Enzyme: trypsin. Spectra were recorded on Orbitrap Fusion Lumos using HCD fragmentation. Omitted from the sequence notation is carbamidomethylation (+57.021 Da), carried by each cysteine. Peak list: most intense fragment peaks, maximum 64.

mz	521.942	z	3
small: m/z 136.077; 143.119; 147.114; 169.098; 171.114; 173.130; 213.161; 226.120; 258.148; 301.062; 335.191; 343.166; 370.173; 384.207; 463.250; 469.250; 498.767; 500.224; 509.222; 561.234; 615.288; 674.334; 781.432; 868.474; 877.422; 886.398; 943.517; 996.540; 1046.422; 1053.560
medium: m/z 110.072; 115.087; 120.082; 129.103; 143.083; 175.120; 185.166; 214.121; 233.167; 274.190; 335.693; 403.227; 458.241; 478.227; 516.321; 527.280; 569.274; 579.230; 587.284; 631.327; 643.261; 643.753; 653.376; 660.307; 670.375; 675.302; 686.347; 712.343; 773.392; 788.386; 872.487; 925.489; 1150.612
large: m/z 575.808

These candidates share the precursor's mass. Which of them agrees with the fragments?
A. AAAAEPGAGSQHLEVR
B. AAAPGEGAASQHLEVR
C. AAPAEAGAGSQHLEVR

Option A. Matched b and y ions: 17 for A, 9 for B and 14 for C.

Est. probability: 99%
Peak annotations: 110.072 -> imm H; 115.087 -> a2; 143.083 -> b2; 175.120 -> y1; 214.121 -> b3; 226.120 -> int(PGA); 274.190 -> y2; 343.166 -> int(AAAE); 370.173 -> int(PGAGS); 403.227 -> y3; 463.250 -> y8^2; 498.767 -> y9^2; 516.321 -> y4; 527.280 -> y10^2; 575.808 -> y11^2; 631.327 -> y12-H2O^2; 653.376 -> y5; 686.347 -> b15-H2O^2; 781.432 -> y6; 868.474 -> y7; 925.489 -> y8; 996.540 -> y9; 1053.560 -> y10; 1150.612 -> y11